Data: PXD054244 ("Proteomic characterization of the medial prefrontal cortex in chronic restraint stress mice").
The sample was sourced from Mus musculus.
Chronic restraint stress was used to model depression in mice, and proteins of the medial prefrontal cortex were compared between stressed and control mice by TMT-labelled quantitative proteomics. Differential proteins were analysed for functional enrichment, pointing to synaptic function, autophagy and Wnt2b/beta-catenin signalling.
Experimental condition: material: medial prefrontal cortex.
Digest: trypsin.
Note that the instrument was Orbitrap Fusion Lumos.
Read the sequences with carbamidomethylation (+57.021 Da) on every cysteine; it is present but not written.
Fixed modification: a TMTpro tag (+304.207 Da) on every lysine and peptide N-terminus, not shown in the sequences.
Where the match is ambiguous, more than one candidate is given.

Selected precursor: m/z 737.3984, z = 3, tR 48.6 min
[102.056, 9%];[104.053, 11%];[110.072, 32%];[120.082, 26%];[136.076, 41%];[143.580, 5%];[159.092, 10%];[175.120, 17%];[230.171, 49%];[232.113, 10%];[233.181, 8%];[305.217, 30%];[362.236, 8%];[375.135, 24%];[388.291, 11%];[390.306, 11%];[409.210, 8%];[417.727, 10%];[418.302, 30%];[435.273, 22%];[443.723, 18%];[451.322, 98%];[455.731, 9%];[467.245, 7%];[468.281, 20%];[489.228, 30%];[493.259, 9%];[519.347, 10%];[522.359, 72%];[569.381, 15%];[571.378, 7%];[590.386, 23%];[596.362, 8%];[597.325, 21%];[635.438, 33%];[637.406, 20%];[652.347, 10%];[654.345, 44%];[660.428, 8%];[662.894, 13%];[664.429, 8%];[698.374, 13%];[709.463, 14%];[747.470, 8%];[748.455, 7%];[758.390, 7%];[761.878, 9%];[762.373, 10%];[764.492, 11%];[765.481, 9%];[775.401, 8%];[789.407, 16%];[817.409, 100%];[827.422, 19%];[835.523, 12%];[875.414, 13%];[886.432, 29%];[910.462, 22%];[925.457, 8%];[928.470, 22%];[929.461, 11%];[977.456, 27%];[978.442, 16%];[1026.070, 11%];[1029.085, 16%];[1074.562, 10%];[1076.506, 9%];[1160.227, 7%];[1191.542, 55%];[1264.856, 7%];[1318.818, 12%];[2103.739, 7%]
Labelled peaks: y1 = 451.322, y2 = 522.359, y3 = 635.438, y4 = 764.492, y5 = 835.523, b1 = 468.281, b2 = 597.325, b3 = 654.345, b4 = 817.409, b6 = 1076.506, b7 = 1191.542, y4-NH3 = 747.470, int. CVD = 375.135, immonium E = 102.056, immonium Y = 136.076, cleaved tag = 305.217
Proposed sequence: YEGYCVDLAAEIAK
Match probability: 99%
Elemental formula: C87[13C]14H158N18[15N]4O30S
Calculated monoisotopic mass: 2209.1586 Da
Precursor error: +6.7 ppm
Matched intensity: 43%
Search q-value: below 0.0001
Protein: Glutamate receptor 2 (Gria2, P23819)
Species: Mus musculus
Order not shown by the fragments: C5-V6, L8-A9